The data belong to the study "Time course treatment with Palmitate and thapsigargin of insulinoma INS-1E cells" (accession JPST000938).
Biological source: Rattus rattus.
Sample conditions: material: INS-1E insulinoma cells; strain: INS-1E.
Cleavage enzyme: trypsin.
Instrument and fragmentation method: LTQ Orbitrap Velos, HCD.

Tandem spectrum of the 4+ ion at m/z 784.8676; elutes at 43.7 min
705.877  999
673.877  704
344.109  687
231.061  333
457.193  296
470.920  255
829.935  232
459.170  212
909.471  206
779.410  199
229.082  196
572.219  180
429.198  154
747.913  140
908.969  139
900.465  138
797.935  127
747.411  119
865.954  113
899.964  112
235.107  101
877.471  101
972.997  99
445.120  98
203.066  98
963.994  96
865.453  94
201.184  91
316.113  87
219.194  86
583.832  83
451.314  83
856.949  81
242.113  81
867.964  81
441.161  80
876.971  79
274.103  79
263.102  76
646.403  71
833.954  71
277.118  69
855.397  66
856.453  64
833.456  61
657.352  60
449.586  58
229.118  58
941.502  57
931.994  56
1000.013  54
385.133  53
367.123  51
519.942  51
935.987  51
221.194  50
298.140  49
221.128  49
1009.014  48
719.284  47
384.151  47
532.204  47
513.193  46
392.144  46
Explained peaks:
ion	m/z
internal DD-28	203.066
b2	229.082
internal DL	229.118
internal DD	231.061
internal DF-28	235.107
internal DF	263.102
internal TGD	274.103
internal FE	277.118
a3	316.113
b3	344.109
internal DFE	392.144
a4	429.198
y1	451.314
b4	457.193
internal DDLD	459.170
y9(3+)	470.920
y10(3+)	519.942
b5	572.219
y7(2+)	583.832
y8(2+)	657.352
y9-64(2+)	673.877
y9(2+)	705.877
b6	719.284
y10-64(2+)	747.411
y10-64(2+) M+1	747.913
y10(2+)	779.410
y11-64(2+)	797.935
y11(2+)	829.935
y12-64(2+)	833.456
y12-64(2+) M+1	833.954
y12-18(2+)	856.453
y12-18(2+) M+1	856.949
y12(2+)	865.453
y12(2+) M+1	865.954
y13-64(2+)	876.971
y13-64(2+) M+1	877.471
y13-18(2+)	899.964
y13-18(2+) M+1	900.465
y13(2+)	908.969
y13(2+) M+1	909.471
y15-18(2+)	963.994
y15(2+)	972.997
y16-17(2+)	1000.013
Peptide call: [+42.0106]-ADDLDFETGDAGASATFPM[+15.9949]QC[+57.0215]SALRK[+304.2054] - 99%
Mods: acetylation on the N-terminus, oxidation on M19, carbamidomethylation on C21 and an iTRAQ 8-plex tag on K26
Formula: C125[13C]7H206N35[15N]O48S2
Monoisotopic mass: 3135.4432 Da
Error: -0.6 ppm
Share of listed intensity explained: 85%
Measured neutral mass: 3135.441 Da